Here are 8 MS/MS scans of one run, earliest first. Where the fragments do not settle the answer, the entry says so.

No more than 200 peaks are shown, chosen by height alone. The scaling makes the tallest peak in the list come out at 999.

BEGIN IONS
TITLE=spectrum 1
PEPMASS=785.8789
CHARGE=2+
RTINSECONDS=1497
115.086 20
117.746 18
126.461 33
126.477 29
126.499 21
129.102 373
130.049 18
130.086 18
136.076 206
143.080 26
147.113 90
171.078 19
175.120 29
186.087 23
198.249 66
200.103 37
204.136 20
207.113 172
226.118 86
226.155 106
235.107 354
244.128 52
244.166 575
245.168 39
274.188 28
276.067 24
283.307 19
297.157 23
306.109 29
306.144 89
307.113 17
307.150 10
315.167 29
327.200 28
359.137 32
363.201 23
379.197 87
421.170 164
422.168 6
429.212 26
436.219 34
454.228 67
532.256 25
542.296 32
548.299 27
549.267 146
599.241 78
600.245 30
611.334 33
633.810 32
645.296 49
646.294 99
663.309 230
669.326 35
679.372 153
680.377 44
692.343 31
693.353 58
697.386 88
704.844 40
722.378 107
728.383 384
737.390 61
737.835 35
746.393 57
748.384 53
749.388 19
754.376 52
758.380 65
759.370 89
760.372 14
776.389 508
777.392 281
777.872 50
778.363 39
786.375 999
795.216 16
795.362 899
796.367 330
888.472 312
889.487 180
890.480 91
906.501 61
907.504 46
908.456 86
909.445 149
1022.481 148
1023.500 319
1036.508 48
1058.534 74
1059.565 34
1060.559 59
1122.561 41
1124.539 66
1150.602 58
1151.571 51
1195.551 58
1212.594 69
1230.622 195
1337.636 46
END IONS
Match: YAADKNIPVSST(+79.97)PK 55% / YAADKNIPVS(+79.97)STPK 25% / YAADKNIPVSS(+79.97)TPK 20%
From protein: Argininosuccinate synthase (SMACR_05724, A0A8S9A3T6); Organism: Sordaria macrospora; Observed mass: 1569.743 Da
Matched peaks for the leading candidate:
- y1, 147.11
- y2, 244.17
- y5, 599.24
- y7, 795.36
- y8, 908.46
- y9, 1022.48
- b2, 235.11
- b3, 306.14
- b4, 421.17
- b5, 549.27
- b6, 663.31
- b7, 776.39
- y1-H2O, 129.10
- y1-NH3, 130.09
- y2-H2O, 226.16
- y3-H3PO4, 327.20
- y7-H3PO4, 697.39
- b6-H2O, 645.30
- b7-H2O, 758.38
- b7-NH3, 759.37
- a2, 207.11
- internal AA-CO, 115.09
- internal AA, 143.08
- internal DK, 244.13
- internal ADK, 315.17
- internal ADKN, 429.21
- imm. Y, 136.08
- y2+i, 245.17
- b3+i, 307.15
- y5+i, 600.25
- b7-NH3+i, 760.37
- b7+i, 777.39
- y7+i, 796.37

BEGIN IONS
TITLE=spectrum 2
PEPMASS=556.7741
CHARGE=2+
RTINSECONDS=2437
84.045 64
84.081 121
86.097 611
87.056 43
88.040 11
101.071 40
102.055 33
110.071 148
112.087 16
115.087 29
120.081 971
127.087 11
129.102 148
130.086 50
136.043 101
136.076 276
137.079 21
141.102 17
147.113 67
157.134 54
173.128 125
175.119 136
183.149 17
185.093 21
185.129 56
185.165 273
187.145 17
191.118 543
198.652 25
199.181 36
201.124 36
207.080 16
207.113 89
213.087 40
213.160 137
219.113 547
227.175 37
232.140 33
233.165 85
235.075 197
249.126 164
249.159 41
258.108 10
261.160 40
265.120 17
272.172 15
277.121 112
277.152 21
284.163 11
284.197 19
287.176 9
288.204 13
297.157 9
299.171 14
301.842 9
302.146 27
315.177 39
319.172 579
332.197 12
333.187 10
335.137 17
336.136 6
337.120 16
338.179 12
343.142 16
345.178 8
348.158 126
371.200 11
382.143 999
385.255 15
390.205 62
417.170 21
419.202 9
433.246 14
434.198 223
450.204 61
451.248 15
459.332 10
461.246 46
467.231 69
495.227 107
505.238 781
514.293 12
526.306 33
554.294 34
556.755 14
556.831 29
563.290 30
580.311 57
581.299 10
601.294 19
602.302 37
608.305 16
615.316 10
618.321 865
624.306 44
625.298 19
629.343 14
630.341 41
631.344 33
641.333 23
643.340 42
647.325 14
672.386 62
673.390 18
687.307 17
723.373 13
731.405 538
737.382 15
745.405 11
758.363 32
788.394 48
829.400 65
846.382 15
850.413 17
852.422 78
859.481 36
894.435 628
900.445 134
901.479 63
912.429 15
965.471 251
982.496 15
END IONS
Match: FAM(+31.99)LLADSGR 90%
Share of listed intensity explained: 71%; From protein: Band 7 domain-containing protein (SMACR_07504, A0A8S8ZGI3); Organism: Sordaria macrospora; Observed mass: 1111.534 Da
Matched peaks:
- y1, 175.12
- y2, 232.14
- y3, 319.17
- y4, 434.20
- y5, 505.24
- y6, 618.32
- y7, 731.41
- y8, 894.44
- y9, 965.47
- b2, 219.11
- b3, 382.14
- b4, 495.23
- y3-NH3, 302.15
- y4-NH3, 417.17
- y6-NH3, 601.29
- a2, 191.12
- a4, 467.23
- internal LA-CO, 157.13
- internal LA, 185.13
- internal LL-CO, 199.18
- internal AM(+31.99)-CO, 207.08
- internal LL, 227.18
- internal AM(+31.99), 235.08
- internal M(+31.99)L-CO, 249.13
- internal M(+31.99)L, 277.12
- internal AM(+31.99)L, 348.16
- internal M(+31.99)LL, 390.21
- internal AM(+31.99)LL, 461.25
- imm. L/I, 86.10
- imm. D, 88.04
- imm. R-NH3, 112.09
- imm. F, 120.08

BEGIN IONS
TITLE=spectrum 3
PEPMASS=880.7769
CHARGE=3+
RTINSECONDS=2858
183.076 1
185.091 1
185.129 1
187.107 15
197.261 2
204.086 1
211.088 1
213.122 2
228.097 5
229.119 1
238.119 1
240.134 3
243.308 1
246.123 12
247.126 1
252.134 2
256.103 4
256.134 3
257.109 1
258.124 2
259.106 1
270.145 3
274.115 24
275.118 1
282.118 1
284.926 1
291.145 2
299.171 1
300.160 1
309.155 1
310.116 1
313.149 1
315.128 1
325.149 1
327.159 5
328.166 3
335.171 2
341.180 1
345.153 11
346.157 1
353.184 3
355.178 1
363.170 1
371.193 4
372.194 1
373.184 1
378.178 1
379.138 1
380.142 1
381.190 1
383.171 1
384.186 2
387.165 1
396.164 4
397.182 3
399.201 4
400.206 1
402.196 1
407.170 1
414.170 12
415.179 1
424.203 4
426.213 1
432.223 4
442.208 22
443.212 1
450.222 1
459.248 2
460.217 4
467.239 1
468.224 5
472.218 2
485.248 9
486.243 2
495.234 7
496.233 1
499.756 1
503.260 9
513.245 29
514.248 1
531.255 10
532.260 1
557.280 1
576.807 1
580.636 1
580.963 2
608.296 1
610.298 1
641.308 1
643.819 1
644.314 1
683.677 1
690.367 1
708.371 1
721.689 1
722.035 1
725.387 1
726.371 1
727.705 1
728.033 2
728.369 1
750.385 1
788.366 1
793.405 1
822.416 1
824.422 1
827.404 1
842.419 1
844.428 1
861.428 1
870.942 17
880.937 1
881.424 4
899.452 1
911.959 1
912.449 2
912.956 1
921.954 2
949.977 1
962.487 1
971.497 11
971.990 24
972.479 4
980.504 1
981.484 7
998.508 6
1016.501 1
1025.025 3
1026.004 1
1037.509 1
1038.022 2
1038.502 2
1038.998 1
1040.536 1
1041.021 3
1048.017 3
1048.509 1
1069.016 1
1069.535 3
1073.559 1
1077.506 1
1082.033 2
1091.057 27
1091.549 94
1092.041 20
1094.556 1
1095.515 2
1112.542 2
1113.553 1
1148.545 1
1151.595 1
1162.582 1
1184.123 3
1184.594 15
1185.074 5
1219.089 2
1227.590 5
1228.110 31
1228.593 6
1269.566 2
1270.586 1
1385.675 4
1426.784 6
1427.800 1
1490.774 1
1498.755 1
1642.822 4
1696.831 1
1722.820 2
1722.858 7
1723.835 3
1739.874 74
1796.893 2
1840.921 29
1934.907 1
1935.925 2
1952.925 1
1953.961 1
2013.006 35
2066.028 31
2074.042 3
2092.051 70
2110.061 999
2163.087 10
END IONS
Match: SVSWAPATTPGSIVSSNPGPGSTGNRR 90%
Share of listed intensity explained: 76%; From protein: Protein transport protein SEC13 (SMACR_00646, A0A8S8ZSZ9); Organism: Sordaria macrospora; Observed mass: 2639.309 Da
Matched peaks:
- y6, 690.37
- y8, 844.43
- y10(2+), 499.76
- y11, 1112.54
- y13(2+), 643.82
- y14, 1385.68
- y15, 1498.76
- y16(2+), 793.41
- y19, 1840.92
- y20(2+), 971.50
- y21, 2013.01
- y22, 2110.06
- y23(2+), 1091.06
- y25(2+), 1227.59
- b2, 187.11
- b4, 460.22
- b5, 531.26
- b10, 998.51
- b17, 1642.82
- b18, 1739.87
- b19, 1796.89
- y4-NH3, 485.25
- y8-NH3, 827.40
- y10-H2O, 980.50
- y10-NH3, 981.48
- y11-H2O, 1094.56
- y11-NH3, 1095.52
- y18-NH3, 1722.86
- y18-H2O(2+), 861.43
- y19-H2O(2+), 911.96
- y19-NH3(2+), 912.45
- y20-H2O(2+), 962.49
- y22-H2O, 2092.05
- y23-H2O, 2163.09
- y23-H2O(2+), 1082.03
- y25-NH3(2+), 1219.09
- b4-H2O, 442.21
- b5-H2O, 513.25
- b6-H2O, 610.30
- b11-H2O, 1037.51
- b18-NH3, 1722.82
- a4, 432.22
- a5, 503.26
- internal APA, 240.13
- internal PGP, 252.13
- internal WA, 258.12
- internal PAT, 270.15
- internal PGPG, 309.16
- internal APAT, 341.18
- internal SWA, 345.15
- internal WAP, 355.18
- internal PATT, 371.19
- internal VSW, 373.18
- internal WAPA, 426.21
- internal SWA+i, 346.16
- internal PATT+i, 372.19
- b4-H2O+i, 443.21
- b5-H2O+i, 514.25
- b5+i, 532.26
- y19-NH3(2+)+i, 912.96
- y11+i, 1113.55
- b18-NH3+i, 1723.84

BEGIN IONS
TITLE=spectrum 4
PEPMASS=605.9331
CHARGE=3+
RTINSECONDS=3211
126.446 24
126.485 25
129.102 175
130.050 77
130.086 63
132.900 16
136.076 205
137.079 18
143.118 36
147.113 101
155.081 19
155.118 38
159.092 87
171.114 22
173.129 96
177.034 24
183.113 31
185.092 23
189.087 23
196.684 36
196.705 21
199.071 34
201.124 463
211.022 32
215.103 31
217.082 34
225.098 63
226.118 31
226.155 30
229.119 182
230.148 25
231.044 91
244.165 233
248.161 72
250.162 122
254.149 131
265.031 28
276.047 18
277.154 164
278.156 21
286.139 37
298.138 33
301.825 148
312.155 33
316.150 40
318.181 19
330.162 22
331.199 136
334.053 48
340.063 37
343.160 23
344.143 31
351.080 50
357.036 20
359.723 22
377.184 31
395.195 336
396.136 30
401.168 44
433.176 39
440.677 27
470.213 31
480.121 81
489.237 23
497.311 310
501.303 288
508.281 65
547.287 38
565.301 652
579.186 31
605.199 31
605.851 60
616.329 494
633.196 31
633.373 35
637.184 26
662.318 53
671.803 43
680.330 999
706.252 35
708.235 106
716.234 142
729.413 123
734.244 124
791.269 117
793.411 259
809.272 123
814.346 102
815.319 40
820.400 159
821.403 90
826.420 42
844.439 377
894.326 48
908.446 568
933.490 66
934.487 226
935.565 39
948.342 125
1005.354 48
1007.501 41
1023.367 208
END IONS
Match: AC(+305.07)IDTVDIDGIM(+15.99)TK 90%
Share of listed intensity explained: 54%; From protein: Isocitrate dehydrogenase [NADP] (SMACR_06282, A0A8S8ZWI8); Organism: Sordaria macrospora; Observed mass: 1814.777 Da
Matched peaks:
- y1, 147.11
- y2, 248.16
- y3, 395.20
- y4, 508.28
- y5, 565.30
- y6, 680.33
- y7, 793.41
- y8, 908.45
- y9, 1007.50
- b2, 480.12
- b4, 708.24
- b5, 809.27
- b7, 1023.37
- y1-H2O, 129.10
- y1-NH3, 130.09
- y2-H2O, 230.15
- y3-CH4SO, 331.20
- y3-H2O, 377.18
- y5-CH4SO, 501.30
- y5-H2O, 547.29
- y6-CH4SO, 616.33
- y6-H2O, 662.32
- y7-CH4SO, 729.41
- y8-CH4SO, 844.44
- b5-H2O, 791.27
- b7-H2O, 1005.35
- internal IDG, 286.14
- internal DTV-H2O, 298.14
- internal DTV, 316.15
- internal DID, 344.14
- internal DIDG, 401.17
- internal DGIM(+15.99), 433.18

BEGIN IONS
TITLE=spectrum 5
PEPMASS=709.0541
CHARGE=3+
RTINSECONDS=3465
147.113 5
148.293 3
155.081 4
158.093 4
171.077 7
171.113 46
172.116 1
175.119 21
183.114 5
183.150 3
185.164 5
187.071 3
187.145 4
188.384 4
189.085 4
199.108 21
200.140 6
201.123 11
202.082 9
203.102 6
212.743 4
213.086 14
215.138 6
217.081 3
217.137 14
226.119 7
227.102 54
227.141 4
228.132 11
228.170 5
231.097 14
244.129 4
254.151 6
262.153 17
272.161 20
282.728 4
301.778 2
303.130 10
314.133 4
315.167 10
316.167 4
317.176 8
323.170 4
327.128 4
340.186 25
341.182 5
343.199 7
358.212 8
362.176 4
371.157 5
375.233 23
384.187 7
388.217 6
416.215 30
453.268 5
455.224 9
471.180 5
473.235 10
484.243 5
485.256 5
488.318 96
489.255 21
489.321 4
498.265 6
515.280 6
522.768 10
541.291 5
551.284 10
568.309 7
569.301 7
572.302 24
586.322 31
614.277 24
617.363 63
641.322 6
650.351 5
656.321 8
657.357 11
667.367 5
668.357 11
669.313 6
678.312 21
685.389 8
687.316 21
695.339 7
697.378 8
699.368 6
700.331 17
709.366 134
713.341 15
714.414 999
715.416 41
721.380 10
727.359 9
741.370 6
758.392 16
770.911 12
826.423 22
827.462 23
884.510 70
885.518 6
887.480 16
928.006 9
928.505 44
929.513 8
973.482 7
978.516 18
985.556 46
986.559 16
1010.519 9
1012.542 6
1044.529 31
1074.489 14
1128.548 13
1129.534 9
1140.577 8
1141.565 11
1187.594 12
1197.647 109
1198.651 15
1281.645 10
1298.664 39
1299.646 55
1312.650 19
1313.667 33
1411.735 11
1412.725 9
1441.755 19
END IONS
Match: AVTSNIVKDPDTGIPEIISR 99%
Share of listed intensity explained: 71%; From protein: CNH domain-containing protein (SMACR_02300, A0A8S9A1D7); Organism: Sordaria macrospora; Observed mass: 2124.140 Da
Matched peaks:
- y1, 175.12
- y2, 262.15
- y3, 375.23
- y4, 488.32
- y5, 617.36
- y6, 714.41
- y8, 884.51
- y9, 985.56
- y11, 1197.65
- y12, 1312.65
- b2, 171.11
- b3, 272.16
- b5, 473.24
- b6, 586.32
- b7, 685.39
- b9, 928.51
- b11, 1140.58
- b13, 1298.66
- b14, 1411.74
- y1-NH3, 158.09
- y3-NH3, 358.21
- y6-NH3, 697.38
- b3-H2O, 254.15
- b4-H2O, 341.18
- b5-H2O, 455.22
- b6-H2O, 568.31
- b6-NH3, 569.30
- b7-H2O, 667.37
- b7-NH3, 668.36
- b13-NH3, 1281.65
- b13-NH3(2+), 641.32
- internal TS-H2O, 171.08
- internal VT-H2O, 183.11
- internal TS, 189.09
- internal PE-CO, 199.11
- internal NI-CO, 200.14
- internal VT, 201.12
- internal SN, 202.08
- internal DP, 213.09
- internal DT, 217.08
- internal PE, 227.10
- internal NI, 228.13
- internal VK, 228.17
- internal KD, 244.13
- internal TSN, 303.13
- internal PDT, 314.13
- internal SNI, 315.17
- internal IPE, 340.19
- internal VKD, 343.20
- internal PDTG, 371.16
- internal TSNI, 416.22
- internal IPEI, 453.27
- internal PDTGI, 484.24
- b2+i, 172.12
- y4+i, 489.32
- y6+i, 715.42
- y8+i, 885.52
- b9+i, 929.51
- y9+i, 986.56
- y11+i, 1198.65

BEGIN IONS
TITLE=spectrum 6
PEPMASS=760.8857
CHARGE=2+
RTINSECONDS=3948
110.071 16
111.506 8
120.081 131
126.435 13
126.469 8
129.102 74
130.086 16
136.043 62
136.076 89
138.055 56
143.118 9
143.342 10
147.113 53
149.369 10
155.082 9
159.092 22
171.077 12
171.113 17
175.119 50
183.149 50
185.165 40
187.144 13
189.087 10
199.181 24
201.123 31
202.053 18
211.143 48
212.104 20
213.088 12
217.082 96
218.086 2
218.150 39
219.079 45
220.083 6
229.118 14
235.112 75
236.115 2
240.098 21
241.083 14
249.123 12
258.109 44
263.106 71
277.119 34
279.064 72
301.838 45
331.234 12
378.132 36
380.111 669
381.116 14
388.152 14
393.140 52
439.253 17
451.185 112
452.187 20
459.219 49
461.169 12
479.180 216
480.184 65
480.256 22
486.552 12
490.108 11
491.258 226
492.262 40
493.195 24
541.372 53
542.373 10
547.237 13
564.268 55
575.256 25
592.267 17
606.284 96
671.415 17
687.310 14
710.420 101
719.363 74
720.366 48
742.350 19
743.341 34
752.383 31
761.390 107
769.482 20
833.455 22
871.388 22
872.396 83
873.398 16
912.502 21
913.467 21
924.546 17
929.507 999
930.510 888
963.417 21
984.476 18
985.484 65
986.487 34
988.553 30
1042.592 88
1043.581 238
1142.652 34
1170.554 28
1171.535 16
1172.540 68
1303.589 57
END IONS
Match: TDM(+31.99)VLPLLDGTSAR 90%
Share of listed intensity explained: 63%; From protein: Importin N-terminal domain-containing protein (SMACR_03497, A0A8S8ZF36); Organism: Sordaria macrospora; Observed mass: 1519.757 Da
Matched peaks:
- y1, 175.12
- y5, 491.26
- y6, 606.28
- y7, 719.36
- y9, 929.51
- y10, 1042.59
- b2, 217.08
- b3, 380.11
- b4, 479.18
- b5, 592.27
- b4-H2O, 461.17
- a2, 189.09
- a4, 451.19
- a5, 564.27
- internal LP-CO, 183.15
- internal LD-CO, 201.12
- internal LP, 211.14
- internal LD, 229.12
- internal M(+31.99)V-CO, 235.11
- internal M(+31.99)V, 263.11
- internal DM(+31.99), 279.06
- internal DM(+31.99)V, 378.13
- internal PLLD, 439.25
- b2+i, 218.09
- internal M(+31.99)V-CO+i, 236.12
- b3+i, 381.12
- a4+i, 452.19
- b4+i, 480.18
- y5+i, 492.26
- y7+i, 720.37
- y9+i, 930.51

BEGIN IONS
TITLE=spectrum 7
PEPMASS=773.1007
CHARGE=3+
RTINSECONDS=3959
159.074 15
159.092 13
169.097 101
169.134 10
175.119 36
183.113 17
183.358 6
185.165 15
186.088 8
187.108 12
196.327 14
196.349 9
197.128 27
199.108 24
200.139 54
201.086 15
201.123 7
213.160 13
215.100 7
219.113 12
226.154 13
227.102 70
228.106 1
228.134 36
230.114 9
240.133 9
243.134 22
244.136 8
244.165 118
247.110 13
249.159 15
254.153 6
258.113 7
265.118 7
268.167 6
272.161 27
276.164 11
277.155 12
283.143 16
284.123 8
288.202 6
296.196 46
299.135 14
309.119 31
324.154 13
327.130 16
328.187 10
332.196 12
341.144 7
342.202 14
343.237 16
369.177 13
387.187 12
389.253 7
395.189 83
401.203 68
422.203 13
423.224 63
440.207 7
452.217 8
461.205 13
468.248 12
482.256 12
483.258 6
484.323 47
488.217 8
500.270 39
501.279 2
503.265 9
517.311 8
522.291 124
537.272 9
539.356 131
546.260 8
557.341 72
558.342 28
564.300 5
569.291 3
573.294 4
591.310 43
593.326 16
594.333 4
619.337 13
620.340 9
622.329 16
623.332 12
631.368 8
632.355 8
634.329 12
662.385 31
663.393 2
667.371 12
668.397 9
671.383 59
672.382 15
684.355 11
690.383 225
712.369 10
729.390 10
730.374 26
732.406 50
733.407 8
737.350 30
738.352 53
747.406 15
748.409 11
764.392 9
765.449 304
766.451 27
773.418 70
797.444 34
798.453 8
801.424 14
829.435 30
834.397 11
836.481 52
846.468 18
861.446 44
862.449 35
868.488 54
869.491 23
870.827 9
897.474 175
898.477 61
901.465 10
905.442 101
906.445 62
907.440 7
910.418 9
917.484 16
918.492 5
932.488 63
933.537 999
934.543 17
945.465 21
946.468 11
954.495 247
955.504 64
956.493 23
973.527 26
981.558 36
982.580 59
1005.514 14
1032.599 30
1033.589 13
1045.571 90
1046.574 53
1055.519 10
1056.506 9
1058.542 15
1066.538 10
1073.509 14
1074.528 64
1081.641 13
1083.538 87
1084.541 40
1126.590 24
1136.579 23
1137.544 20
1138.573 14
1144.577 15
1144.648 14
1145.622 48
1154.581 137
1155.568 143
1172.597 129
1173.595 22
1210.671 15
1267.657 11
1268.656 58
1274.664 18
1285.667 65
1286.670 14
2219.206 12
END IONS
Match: QVYDKLVAD(-18.01)GTIVPAPEPVVPK 75% / QVYDKLVADGT(-18.01)IVPAPEPVVPK 15%
From protein: ATP citrate synthase (acl1, A0A8S8ZNB4); Organism: Sordaria macrospora; Observed mass: 2316.280 Da
Matched peaks for the leading candidate:
- y2, 244.17
- y3, 343.24
- y5, 539.36
- y6, 668.40
- y7, 765.45
- y8, 836.48
- y9, 933.54
- y10, 1032.60
- y20(2+), 1045.57
- b2, 228.13
- b5, 634.33
- b6, 747.41
- b7, 846.47
- b11, 1172.60
- b12, 1285.67
- y2-H2O, 226.15
- b4-H2O, 488.22
- b6-H2O, 729.39
- b6-NH3, 730.37
- b7-NH3, 829.44
- b11-H2O, 1154.58
- b11-NH3, 1155.57
- b12-H2O, 1267.66
- b12-NH3, 1268.66
- b13-NH3(2+), 684.36
- b14-H2O(2+), 732.41
- a2, 200.14
- internal GT, 159.07
- internal PA, 169.10
- internal VP-CO, 169.13
- internal LV-CO, 185.17
- internal VP, 197.13
- internal PE-CO, 199.11
- internal LV, 213.16
- internal PE, 227.10
- internal GTI, 272.16
- internal PVV, 296.20
- internal PEP, 324.15
- internal AD(-18.01)GT, 327.13
- internal D(-18.01)GTI, 369.18
- internal PAPE, 395.19
- internal PEPV, 423.22
- internal PEPVV, 522.29
- internal PAPEPV, 591.31
- internal PE+i, 228.11
- b6+i, 748.41
- y7+i, 766.45
- y9+i, 934.54
- b11+i, 1173.60
- b12+i, 1286.67

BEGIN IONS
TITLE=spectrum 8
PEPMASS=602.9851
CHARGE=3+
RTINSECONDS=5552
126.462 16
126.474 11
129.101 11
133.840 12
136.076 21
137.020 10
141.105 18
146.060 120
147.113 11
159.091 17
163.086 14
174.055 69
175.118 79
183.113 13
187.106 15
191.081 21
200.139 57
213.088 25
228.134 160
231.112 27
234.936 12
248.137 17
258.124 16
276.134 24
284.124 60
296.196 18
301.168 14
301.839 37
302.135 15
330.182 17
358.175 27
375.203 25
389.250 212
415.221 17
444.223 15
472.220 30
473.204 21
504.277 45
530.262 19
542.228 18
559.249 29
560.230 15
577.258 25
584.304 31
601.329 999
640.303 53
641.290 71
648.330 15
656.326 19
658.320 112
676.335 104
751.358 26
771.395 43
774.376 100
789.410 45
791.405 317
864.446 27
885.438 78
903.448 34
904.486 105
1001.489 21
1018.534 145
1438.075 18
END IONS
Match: QFVDSVINIW(+3.99)PDLTR 90%
Share of listed intensity explained: 81%; From protein: Trehalase (SMACR_00220, A0A8S9A3Y8); Organism: Sordaria macrospora; Observed mass: 1805.933 Da
Matched peaks:
- y1, 175.12
- y3, 389.25
- y4, 504.28
- y5, 601.33
- y5(2+), 301.17
- y6, 791.41
- y7, 904.49
- y8, 1018.53
- b2, 276.13
- b3, 375.20
- b5, 577.26
- b6, 676.34
- b7, 789.41
- b8, 903.45
- y5-NH3, 584.30
- y6-NH3, 774.38
- b2-H2O, 258.12
- b3-NH3, 358.18
- b4-H2O, 472.22
- b4-NH3, 473.20
- b5-H2O, 559.25
- b5-NH3, 560.23
- b6-H2O, 658.32
- b7-H2O, 771.40
- b8-H2O, 885.44
- a2, 248.14
- a6, 648.33
- internal SV, 187.11
- internal IN-CO, 200.14
- internal PD, 213.09
- internal IN, 228.13
- internal VDS-H2O, 284.12
- internal VDS, 302.14
- internal DSVI, 415.22
- imm. W, 159.09

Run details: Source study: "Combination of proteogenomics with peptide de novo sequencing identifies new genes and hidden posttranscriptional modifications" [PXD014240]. Sample source (organism): Sordaria macrospora. Conditions of this sample: strain: R19027 (wild type); genotype: wild type; genome: PRJNA391581; material: mycelium; time: 7 days; medium: BMM liquid medium; method: trypsin digestion, pH 8. The proteins had been digested by trypsin.